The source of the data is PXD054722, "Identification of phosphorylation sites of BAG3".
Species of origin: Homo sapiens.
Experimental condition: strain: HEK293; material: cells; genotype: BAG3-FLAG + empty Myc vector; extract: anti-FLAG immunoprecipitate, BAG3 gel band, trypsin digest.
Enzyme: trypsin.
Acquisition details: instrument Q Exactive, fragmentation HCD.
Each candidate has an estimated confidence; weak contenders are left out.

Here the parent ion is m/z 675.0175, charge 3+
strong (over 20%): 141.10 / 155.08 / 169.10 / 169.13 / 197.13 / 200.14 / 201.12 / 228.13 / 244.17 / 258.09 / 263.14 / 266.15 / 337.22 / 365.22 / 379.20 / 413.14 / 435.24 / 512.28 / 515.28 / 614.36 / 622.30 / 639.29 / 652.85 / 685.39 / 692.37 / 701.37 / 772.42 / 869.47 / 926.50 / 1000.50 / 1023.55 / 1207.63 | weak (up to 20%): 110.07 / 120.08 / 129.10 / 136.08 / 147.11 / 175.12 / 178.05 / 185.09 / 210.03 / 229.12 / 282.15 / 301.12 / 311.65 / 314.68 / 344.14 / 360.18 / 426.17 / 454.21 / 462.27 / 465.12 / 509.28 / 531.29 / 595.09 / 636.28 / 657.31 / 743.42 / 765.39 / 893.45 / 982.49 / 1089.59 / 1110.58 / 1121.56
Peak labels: {"147.11": "y1 +K", "244.17": "y2 +P", "515.28": "y5 +PSS", "614.36": "y6 +V", "685.39": "y7 +A", "772.42": "y8 +S", "869.47": "y9 +P", "435.24": "y9^2", "926.50": "y10 +G", "1023.55": "y11 +P", "512.28": "y11^2", "1110.58": "y12 +S", "1207.63": "y13 +P", "652.85": "y14^2 +P", "701.37": "y15^2 +P", "169.10": "b2 +PA", "266.15": "b3 +P", "365.22": "b4 +V", "462.27": "b5 +P", "622.30": "b6 +C(cam)", "1000.50": "b10", "129.10": "y1-H2O", "692.37": "y15-H2O^2", "982.49": "b10-H2O", "141.10": "a2", "337.22": "a4", "155.08": "internal-PG", "169.13": "internal-PV-CO", "185.09": "internal-PS", "197.13": "internal-PV", "258.09": "internal-PC(cam)", "282.15": "internal-PPS", "379.20": "internal-PPPS", "454.21": "internal-PVPC(cam)", "509.28": "internal-PGPSAV", "636.28": "internal-PC(cam)PPPS"}
Ranked matches:
1. PAPVPC(cam)PPPSPGPSAVPSSPK - very high
Modifications: carbamidomethylation on C6 | Molecular formula: C91H143N23O27S | Calculated monoisotopic mass: 2022.0244 Da | Precursor mass error: +3.1 ppm | Share of listed intensity explained: 70% | Bonds covered: 17 of 20 | Source protein: BAG family molecular chaperone regulator 3 (BAG3, O95817) | Location: 368-388 | Observed mass: 2022.031 Da | Residues the ladder does not order: P1-A2, P17-S19